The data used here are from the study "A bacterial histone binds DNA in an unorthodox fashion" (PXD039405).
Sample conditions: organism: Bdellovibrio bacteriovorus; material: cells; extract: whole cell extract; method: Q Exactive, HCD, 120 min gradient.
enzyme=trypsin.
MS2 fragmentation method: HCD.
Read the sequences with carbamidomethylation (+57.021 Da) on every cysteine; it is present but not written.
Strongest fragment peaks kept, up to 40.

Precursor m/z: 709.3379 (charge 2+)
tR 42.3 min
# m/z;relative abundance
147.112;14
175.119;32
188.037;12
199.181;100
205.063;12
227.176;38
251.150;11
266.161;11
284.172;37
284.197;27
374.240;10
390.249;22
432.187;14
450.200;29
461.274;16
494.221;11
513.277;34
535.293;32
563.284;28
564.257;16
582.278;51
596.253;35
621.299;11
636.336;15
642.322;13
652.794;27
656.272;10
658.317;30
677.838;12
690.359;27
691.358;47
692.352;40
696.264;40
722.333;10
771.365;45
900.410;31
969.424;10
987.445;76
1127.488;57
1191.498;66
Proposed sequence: LLGM[Oxidation]SEEETQHK [99%]
Molecular formula: C58H96N16O23S
Mass error: +4.1 ppm
Share of listed intensity explained: 52%
Cleavages seen: 10 of 11
Source protein: Aspartate--tRNA(Asp/Asn) ligase (aspS, Q6MI59)
Residues: 547-558
Measured neutral mass: 1416.661 Da
Order taken from the database: T9-Q10
Marked peaks: 199.181 (a2); 987.445 (y8); 1191.498 (y10); 771.365 (y6); 227.176 (b2); 284.172 (y2); 596.253 (y10++); 513.277 (y4); 900.410 (y7); 652.794 (y11++); 284.197 (b3); 564.257 (y10-CH4SO++); 147.112 (y1); 642.322 (y5); 205.063 (GM[Oxidation] internal); 494.221 (y8++); 266.161 (y2-H2O); 969.424 (y8-H2O)